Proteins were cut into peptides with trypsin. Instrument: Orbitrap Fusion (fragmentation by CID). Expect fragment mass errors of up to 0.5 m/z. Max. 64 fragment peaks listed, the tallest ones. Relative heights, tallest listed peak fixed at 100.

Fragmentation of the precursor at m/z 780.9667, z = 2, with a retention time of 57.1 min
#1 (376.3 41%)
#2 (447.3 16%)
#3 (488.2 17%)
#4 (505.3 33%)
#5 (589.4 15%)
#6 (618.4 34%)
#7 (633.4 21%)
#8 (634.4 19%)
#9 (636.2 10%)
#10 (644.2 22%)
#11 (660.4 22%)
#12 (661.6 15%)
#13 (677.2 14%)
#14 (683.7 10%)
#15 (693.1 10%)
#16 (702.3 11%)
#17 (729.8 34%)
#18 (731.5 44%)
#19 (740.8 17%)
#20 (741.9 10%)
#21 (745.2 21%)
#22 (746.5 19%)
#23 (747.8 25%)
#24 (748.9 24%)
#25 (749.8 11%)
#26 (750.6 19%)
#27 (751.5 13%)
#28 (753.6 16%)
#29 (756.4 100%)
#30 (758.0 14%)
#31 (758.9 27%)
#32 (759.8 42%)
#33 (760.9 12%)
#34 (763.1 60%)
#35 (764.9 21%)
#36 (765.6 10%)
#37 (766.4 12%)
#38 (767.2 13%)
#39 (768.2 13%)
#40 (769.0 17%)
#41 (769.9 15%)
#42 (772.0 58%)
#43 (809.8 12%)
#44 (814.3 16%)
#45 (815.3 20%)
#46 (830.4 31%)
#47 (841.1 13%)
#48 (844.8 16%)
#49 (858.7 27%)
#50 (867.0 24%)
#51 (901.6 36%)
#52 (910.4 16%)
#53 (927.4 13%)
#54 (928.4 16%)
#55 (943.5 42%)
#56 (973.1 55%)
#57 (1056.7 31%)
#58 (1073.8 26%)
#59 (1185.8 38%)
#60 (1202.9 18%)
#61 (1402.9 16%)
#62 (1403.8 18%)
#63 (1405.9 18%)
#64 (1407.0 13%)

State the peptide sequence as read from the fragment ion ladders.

The precursor m/z of 780.9667 at charge 2+ translates to a neutral mass of 1559.919 Da.

y series (read from the C-terminus; start 19.018, water plus a proton):
y1 376.3: +357.3 = K(+229.16)
y2 505.3: +129.0 = E
y3 618.4: +113.1 = L/I
y4 731.5: +113.1 = L/I
y(n) 901.6: +170.1 = a gap (could be A + V, or G + L/I, in either order)
y(n) 1073.8: +172.2 = a gap (could be A + T, or D + G, in either order)
Step from the final y ion to the whole peptide (MH+): 487.1 = a mass that would fit E + E, after taking off the terminal +229.16

b ladder, starting at 1.007 for a proton, read from the N-terminus:
b2 488.2: +487.2 = a mass that would fit E + E, after taking off the terminal +229.16
b3 589.4: +101.2 = T
b4 660.4: +71.0 = A
b(n) 830.4: +170.0 = a gap (could be A + V, or G + L/I, in either order)
b(n) 943.5: +113.1 = L/I
b(n) 1056.7: +113.2 = L/I
From the final b ion to the full peptide (MH+, water subtracted): 486.2 = a gap (could be E + K(+229.16), in either order)

Result: [487.2]TA[170.0]LLEK[TMT6plex], incomplete where a mass is shown. L is written for L/I.

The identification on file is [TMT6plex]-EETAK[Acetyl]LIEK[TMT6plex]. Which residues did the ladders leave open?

[TMT6plex]-EE accounts for the 487.2 gap (calc. 487.248).
K[Acetyl] accounts for the 170.0 gap (calc. 170.106).
Total: 1559.918 Da calculated, 1559.919 Da from the precursor.

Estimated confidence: 0.99
Fragment ions: y(1) 376.3, b(2) 488.2, y(2) 505.3, b(3) 589.4, y(3) 618.4, b(4) 660.4, y(4) 731.5, precursor-H2O^2 772.0, b(5) 830.4, y(5) 901.6, b(6) 943.5, b(7) 1056.7, y(7) 1073.8